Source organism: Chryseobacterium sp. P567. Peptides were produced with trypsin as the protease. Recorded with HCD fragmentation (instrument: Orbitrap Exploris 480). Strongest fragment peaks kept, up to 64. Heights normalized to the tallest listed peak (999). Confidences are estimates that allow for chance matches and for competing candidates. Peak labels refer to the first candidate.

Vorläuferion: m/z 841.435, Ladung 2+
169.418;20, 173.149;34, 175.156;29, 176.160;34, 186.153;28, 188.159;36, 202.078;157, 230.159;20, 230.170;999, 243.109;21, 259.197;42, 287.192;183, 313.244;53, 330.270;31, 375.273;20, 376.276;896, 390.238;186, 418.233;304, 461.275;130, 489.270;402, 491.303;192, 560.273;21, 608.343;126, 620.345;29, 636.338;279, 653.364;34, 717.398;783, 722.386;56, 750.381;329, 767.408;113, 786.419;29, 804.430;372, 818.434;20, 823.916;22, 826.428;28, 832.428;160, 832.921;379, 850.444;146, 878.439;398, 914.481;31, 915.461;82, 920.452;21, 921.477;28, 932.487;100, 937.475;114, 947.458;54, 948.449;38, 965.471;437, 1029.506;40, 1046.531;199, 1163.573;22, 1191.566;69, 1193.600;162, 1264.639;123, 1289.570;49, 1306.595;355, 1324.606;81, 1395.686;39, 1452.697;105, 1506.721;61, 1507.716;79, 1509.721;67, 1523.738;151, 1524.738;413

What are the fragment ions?
376.276 is y1 +K(tmt), 491.303 is y2 +D, 620.345 is y3 +E, 717.398 is y4 +P, 804.430 is y5 +S, 932.487 is y6 +Q, 1046.531 is y7 +N, 1193.600 is y8 +F, 1264.639 is y9 +A, 1395.686 is y10 +M, 287.192 is b1 +(tmt)-G, 418.233 is b2 +M, 489.270 is b3 +A, 636.338 is b4 +F, 750.381 is b5 +N, 878.439 is b6 +Q, 965.471 is b7 +S, 1191.566 is b9 +PE, 1306.595 is b10 +D, 786.419 is y5-H2O, 914.481 is y6-H2O, 915.461 is y6-NH3, 1029.506 is y7-NH3, 947.458 is b7-H2O, 948.449 is b7-NH3, 1289.570 is b10-NH3, 259.197 is a1, 390.238 is a2, 461.275 is a3, 608.343 is a4, 722.386 is a5, 850.444 is a6, 937.475 is a7, 1163.573 is a9, 832.428 is precursor-H2O^2, 832.921 is precursor-NH3^2, 243.109 is int. NQ, 230.170 is whole tag

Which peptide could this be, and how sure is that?
(tmt)-GMAFNQSPEDK(tmt), near certain

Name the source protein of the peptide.
HAD family hydrolase (EG352_13680, A0AAD0YY06, Chryseobacterium indologenes), residues 650 to 660 (shared; other genes: 2).

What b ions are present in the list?
b1, b2, b3, b4, b5, b6, b7, b9 and b10.

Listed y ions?
y1, y2, y3, y4, y5, y6, y7, y8, y9 and y10.